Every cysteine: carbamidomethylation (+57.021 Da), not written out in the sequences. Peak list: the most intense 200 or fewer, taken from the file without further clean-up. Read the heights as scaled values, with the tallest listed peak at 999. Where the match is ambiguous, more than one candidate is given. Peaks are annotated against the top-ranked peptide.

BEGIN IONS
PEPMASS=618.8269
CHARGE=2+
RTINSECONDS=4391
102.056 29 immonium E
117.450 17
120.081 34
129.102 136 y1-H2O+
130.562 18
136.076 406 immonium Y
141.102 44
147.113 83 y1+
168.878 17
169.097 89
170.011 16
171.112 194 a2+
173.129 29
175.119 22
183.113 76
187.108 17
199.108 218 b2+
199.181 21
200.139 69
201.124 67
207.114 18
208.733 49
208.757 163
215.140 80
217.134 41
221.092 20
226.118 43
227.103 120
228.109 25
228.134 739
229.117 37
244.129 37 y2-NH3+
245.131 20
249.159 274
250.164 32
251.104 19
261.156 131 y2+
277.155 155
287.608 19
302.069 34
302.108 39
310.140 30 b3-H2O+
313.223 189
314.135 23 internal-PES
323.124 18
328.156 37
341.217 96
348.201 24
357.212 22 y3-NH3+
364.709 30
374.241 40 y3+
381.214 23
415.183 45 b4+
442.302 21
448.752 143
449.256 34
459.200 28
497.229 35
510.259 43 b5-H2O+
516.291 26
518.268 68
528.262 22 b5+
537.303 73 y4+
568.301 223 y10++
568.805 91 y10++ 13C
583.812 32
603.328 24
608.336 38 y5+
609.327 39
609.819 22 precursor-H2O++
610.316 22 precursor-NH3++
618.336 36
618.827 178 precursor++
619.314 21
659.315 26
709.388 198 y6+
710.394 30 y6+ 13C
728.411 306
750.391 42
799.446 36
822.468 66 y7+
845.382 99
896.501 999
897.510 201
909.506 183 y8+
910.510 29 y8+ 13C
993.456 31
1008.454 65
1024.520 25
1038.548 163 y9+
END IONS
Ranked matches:
#1 TPESLTAYLNK	near certain
Chemical formula: C55H89N13O19 | Monoisotopic mass: 1235.6398 Da | Precursor error: -0.4 ppm | Matched intensity: 35% | Backbone bonds with an ion: 10 of 10 | Measured neutral mass: 1235.639 Da
Another precursor seems to contribute: GGLIPAPIHSFK, charge 2, m/z 618.86; its peaks: b3+ 228.134, b4+ 341.217, y3+ 381.214, y6+ 728.411, y7+ 799.446, y8+ 896.501

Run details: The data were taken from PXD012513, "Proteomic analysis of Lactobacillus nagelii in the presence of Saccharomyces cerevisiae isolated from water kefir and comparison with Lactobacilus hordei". Sample details: organism: Liquorilactobacillus hordei; strain: TMW 1.1822; material: whole culture cells; treatment: none (single culture); time: 10 hour; medium: water kefir medium. The peptides come from proteins digested with trypsin. The fragmentation method was HCD, and the measurements were made on Q Exactive HF.